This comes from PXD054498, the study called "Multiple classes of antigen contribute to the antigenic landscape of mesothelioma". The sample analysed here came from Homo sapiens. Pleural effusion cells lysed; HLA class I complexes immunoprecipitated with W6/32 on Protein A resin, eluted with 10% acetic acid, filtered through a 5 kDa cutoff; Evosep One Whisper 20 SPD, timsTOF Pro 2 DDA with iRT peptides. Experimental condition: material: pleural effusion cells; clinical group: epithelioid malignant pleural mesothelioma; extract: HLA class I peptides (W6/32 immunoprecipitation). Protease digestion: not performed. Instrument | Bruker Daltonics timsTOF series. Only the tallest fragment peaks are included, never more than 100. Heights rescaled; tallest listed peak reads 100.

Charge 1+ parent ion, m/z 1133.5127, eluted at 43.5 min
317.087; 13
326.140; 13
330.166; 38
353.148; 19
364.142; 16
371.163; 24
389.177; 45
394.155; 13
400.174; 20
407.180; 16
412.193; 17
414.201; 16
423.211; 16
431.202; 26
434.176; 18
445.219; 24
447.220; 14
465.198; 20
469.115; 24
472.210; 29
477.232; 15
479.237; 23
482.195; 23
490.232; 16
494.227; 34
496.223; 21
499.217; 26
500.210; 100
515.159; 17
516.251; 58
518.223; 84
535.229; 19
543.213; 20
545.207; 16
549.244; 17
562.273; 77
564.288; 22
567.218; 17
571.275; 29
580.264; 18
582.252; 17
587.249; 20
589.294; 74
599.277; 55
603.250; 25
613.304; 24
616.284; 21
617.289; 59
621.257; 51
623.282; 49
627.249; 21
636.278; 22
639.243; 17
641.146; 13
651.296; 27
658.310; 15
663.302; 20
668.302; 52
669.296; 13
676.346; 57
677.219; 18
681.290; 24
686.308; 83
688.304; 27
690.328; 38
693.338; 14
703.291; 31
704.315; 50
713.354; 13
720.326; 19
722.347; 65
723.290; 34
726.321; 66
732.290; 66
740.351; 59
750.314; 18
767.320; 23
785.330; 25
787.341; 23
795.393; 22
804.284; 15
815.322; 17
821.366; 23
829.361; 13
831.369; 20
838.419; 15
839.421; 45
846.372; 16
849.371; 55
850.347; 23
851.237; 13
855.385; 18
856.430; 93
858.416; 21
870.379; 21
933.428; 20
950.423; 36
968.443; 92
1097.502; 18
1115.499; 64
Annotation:
m/z 616.284: y5
m/z 846.372: y7 +TE
m/z 389.177: b3 +TWT
m/z 518.223: b4 +E
m/z 617.289: b5 +V
m/z 704.315: b6 +S
m/z 968.443: b8 +YT
m/z 499.217: y4-H2O
m/z 500.210: b4-H2O
m/z 599.277: b5-H2O
m/z 686.308: b6-H2O
m/z 849.371: b7-H2O
m/z 950.423: b8-H2O
m/z 589.294: a5
m/z 1115.499: prec-H2O
m/z 330.166: TEV internal
First choice: TWTEVSYTF
Confidence: firm, 99%
Modifications: none
Theoretical neutral mass: 1132.5077 Da
Share of listed intensity explained: 29%
Backbone bonds with an ion: 6 of 8
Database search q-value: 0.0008
Source protein: F-box only protein 6 (FBXO6, Q9NRD1)
Species: Homo sapiens
Order taken from the database: T1-W2, Y7-T8